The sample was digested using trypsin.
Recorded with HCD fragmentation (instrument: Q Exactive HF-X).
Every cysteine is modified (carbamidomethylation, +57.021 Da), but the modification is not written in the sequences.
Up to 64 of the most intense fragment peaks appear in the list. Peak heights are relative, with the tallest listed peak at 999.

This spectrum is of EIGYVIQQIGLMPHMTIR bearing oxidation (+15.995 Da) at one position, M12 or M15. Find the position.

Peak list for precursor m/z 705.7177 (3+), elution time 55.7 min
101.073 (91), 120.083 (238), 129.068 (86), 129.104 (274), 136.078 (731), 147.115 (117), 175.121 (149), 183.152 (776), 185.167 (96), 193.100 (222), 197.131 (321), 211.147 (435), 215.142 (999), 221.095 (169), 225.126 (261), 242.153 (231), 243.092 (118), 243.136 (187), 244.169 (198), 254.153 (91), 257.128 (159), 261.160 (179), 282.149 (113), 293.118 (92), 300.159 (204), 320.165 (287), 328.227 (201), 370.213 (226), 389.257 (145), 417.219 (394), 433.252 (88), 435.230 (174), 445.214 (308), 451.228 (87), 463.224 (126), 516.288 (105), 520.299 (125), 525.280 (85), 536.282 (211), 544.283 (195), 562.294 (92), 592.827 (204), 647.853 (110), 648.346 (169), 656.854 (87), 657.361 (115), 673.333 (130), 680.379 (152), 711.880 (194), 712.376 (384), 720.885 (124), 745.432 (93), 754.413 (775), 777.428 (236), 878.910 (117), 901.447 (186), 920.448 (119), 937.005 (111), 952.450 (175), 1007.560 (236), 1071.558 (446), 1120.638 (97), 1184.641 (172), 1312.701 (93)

ion(s): y4 at 520.299 and y6 at 754.413 | fits: M12 | does not fit: M15. Site assignment: M12 (EIGYVIQQIGLM(+15.99)PHMTIR).

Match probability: 0.99
Interpreted peaks: [(101.073, "immonium Q"), (136.078, "immonium Y"), (175.121, "y1"), (193.100, "int GY-CO"), (215.142, "a2"), (221.095, "int GY"), (225.126, "b2-H2O"), (242.153, "int IQ"), (243.136, "b2"), (257.128, "int QQ"), (282.149, "b3-H2O"), (300.159, "b3"), (320.165, "int GYV"), (370.213, "int IQQ"), (389.257, "y3"), (433.252, "int IGYV"), (435.230, "a4"), (445.214, "b4-H2O"), (451.228, "y7^2"), (463.224, "b4"), (520.299, "y4"), (536.282, "y9^2"), (544.283, "b5-H2O"), (562.294, "b5"), (592.827, "y10^2"), (647.853, "y11-H2O^2"), (648.346, "y11-NH3^2"), (656.854, "y11^2"), (657.361, "y5"), (711.880, "y12-H2O^2"), (712.376, "y12-NH3^2"), (720.885, "y12^2"), (745.432, "y13-CH4SO^2"), (754.413, "y6"), (777.428, "y13^2"), (901.447, "y7"), (937.005, "y16^2"), (1007.560, "y9-CH4SO"), (1071.558, "y9"), (1120.638, "y10-CH4SO"), (1184.641, "y10"), (1312.701, "y11")]